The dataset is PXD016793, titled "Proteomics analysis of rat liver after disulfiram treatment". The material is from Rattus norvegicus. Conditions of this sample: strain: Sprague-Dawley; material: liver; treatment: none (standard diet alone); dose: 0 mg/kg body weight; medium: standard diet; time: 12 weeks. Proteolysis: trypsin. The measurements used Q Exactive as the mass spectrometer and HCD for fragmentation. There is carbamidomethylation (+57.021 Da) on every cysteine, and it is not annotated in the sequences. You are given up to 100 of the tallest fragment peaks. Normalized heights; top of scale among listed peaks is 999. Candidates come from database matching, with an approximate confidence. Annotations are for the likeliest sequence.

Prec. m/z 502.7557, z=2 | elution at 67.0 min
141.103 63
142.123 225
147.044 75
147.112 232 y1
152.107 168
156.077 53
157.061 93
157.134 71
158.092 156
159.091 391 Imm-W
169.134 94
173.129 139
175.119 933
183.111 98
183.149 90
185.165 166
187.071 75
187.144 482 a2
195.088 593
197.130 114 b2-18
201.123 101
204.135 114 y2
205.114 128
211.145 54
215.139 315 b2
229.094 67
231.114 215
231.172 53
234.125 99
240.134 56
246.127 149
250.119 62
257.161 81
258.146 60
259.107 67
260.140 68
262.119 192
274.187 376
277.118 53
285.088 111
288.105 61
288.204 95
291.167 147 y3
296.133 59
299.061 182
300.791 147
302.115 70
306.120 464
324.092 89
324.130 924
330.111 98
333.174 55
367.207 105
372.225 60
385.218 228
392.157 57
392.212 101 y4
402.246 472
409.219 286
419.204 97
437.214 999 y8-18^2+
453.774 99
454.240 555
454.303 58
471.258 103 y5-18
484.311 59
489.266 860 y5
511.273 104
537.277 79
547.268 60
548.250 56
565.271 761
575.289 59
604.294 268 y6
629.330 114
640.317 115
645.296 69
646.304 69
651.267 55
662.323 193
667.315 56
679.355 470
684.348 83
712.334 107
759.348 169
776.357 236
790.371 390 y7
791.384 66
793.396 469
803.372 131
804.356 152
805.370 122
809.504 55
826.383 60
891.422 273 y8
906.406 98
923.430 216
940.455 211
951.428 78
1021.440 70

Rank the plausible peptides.
LTWDPTSGK, probability 0.99
Probable second peptide in the scan: HGEIQFNNYQVR/3 at m/z 502.25, with y1 175.12, b2 195.09, y2 274.19, b3 324.13, y3 402.25, b5 565.27, y5 679.36, y6 793.40, b7 826.38